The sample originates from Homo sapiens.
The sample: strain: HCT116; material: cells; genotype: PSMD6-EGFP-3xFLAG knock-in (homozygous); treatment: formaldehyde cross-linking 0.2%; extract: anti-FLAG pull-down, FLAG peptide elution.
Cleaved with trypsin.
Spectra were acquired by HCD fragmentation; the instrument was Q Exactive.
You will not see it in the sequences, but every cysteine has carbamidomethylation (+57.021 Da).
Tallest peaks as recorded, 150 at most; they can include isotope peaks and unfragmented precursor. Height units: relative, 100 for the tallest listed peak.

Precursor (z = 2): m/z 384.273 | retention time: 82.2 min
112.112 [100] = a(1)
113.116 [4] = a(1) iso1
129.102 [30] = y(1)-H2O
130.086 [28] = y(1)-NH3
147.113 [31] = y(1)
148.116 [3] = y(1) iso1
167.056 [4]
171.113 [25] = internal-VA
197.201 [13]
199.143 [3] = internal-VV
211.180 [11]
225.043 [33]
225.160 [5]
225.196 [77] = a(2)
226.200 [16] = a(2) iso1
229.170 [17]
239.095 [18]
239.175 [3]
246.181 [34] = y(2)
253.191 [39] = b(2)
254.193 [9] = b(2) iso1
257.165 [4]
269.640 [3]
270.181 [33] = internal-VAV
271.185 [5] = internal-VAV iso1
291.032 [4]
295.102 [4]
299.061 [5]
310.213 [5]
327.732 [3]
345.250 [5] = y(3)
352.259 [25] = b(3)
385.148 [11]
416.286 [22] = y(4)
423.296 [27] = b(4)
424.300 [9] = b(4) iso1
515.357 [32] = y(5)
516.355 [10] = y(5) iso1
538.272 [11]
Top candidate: (+26.02)-ILVAVVK (85%)
Calculated monoisotopic mass: 766.5317 Da
Explained intensity: 79%
Backbone bonds with an ion: 5 of 6
Protein match: 26S proteasome non-ATPase regulatory subunit 12 (PSMD12, O00232)
Taxon: Homo sapiens
Order not shown by the fragments: I1-L2